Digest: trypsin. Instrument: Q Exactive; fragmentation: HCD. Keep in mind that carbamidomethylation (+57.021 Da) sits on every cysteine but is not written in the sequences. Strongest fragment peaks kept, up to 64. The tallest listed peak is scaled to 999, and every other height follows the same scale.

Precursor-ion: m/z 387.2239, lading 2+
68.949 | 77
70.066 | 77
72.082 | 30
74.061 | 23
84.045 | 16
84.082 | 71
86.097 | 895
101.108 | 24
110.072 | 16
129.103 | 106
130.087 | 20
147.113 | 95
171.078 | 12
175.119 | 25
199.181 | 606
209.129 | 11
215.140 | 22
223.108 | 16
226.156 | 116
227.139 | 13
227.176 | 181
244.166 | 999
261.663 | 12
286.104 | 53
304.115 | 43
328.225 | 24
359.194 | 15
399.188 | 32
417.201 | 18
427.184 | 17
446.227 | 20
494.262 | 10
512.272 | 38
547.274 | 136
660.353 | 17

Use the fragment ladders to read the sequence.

The 2+ precursor ion, m/z 387.2239, has neutral mass 772.433 Da.

y ladder (C-terminus first), start = water + proton (19.018):
y1 147.113: +128.095 = K
y2 244.166: +97.053 = P
y3 359.194: +115.028 = D
y4 446.227: +87.033 = S
y5 547.274: +101.047 = T
y6 660.353: +113.079 = L/I
Remainder from the last y ion to MH+: 113.09 = L/I

b series, read from the N-terminus, starting from a proton (1.007):
b2 227.176: +226.169 = tentatively L/I + L/I
b3 328.225: +101.049 = T

The matching sequence is LLTSDPK, which has a calculated mass of 772.433 Da. The steps do not tell L from I, so the letters chosen there are not shown by the ladders.

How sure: 0.99
Peak labels:
y2 244.166
imm(L/I) 86.097
a2 199.181
b2 227.176
y5 547.274
y2-H2O 226.156
y1-H2O 129.103
y1 147.113
imm(P) 70.066
imm(K-NH3) 84.082
TSD-H2O internal 286.104
TSD internal 304.115
b5-H2O 512.272
b3 328.225
imm(K) 101.108
imm(T) 74.061
LT internal 215.140
y4 446.227
y1-NH3 130.087
LTSD internal 417.201
y6 660.353
y3 359.194
y2-NH3 227.139